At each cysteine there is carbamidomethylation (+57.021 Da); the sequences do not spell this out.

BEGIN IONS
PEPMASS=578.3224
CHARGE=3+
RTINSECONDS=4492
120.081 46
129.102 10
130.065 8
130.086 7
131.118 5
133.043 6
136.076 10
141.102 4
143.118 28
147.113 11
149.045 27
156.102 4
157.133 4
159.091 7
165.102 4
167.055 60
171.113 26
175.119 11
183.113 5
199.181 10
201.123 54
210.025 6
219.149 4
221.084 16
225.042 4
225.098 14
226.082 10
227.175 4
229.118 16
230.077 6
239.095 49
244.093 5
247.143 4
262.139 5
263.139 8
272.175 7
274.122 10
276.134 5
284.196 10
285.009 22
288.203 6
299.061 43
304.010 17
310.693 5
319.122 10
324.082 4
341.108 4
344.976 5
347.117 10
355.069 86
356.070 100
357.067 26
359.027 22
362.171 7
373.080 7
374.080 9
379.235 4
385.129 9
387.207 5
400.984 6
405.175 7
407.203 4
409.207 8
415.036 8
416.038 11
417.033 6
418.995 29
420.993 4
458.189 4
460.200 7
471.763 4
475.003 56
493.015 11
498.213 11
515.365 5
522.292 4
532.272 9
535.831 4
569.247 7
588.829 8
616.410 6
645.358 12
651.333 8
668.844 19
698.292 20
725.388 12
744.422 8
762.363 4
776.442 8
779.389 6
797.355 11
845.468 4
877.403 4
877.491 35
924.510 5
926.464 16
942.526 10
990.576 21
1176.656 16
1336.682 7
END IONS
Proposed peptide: VAILCWITCTVLKR
Probability: 90%
Could also be: none close
Molecular formula: C78H133N21O19S2; Mass error: -4.3 ppm; Share of listed intensity explained: 16%; Backbone bonds with an ion: 10 of 13; Source protein: NACHT, LRR and PYD domains-containing protein 11 (NLRP11, P59045); Position in protein: 338-351; Species: Homo sapiens
Assignments: 133.043 (immonium C(cam)); 143.118 (a_2); 159.091 (immonium W); 171.113 (b_2); 175.119 (y_1); 284.196 (b_3); 515.365 (y_4); 588.829 (y_9++); 616.410 (y_5); 668.844 (y_10++); 725.388 (y_11++); 776.442 (y_6); 877.491 (y_7); 990.576 (y_8); 1176.656 (y_9); 1336.682 (y_10)

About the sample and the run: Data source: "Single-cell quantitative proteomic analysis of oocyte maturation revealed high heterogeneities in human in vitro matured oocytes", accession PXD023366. organism=Homo sapiens. Digestion enzyme: trypsin. Fragmentation was carried out by HCD, with Q Exactive HF as the instrument.